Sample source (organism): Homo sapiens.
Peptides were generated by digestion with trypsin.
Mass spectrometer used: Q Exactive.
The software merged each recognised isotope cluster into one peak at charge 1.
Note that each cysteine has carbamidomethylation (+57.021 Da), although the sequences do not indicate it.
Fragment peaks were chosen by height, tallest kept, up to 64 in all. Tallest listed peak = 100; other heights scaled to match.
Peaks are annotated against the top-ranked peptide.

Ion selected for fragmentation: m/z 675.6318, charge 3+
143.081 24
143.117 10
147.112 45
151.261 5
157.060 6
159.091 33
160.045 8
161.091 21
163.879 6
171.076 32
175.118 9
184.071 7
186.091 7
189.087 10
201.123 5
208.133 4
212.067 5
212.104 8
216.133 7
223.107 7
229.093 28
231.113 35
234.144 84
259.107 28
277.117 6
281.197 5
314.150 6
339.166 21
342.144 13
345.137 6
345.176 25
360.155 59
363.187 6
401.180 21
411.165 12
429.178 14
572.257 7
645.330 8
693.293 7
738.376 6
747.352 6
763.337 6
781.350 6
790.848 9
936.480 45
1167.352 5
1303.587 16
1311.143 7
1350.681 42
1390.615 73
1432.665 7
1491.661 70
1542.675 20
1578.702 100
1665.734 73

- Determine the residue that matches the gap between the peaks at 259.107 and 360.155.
  Taking the difference yields 101.048, in agreement with threonine (T), residue mass 101.048.

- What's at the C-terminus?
  Lysine, symbol K.

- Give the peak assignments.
  147.112: y1+, 234.144: y2+, 363.187: y3+, 1303.587: y11+, 1390.615: y12+, 1491.661: y13+, 1578.702: y14+, 1665.734: y15+, 259.107: b2+, 360.155: b3+, 216.133: y2-H2O+, 345.176: y3-H2O+, 781.350: y14-NH3++, 342.144: b3-H2O+, 429.178: b4-H2O+, 231.113: a2+, 161.091: int(TS-CO), 171.076: int(TS-H2O), 189.087: int(TS), 277.117: int(FE)

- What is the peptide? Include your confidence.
  [-17.0265]-QFTSSTSYNRGDSTFESK
Probability correct: 99%
Could also be: none

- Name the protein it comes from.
  Fibrinogen alpha chain (FGA, P02671), residues 582 to 599.

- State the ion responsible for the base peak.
  That peak, m/z 1578.702, is y14+: the last 14 residues (STSYNRGDSTFESK), charge 1+.

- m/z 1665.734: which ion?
  m/z 1665.734: y15+, the last 15 residues (SSTSYNRGDSTFESK), charge 1+.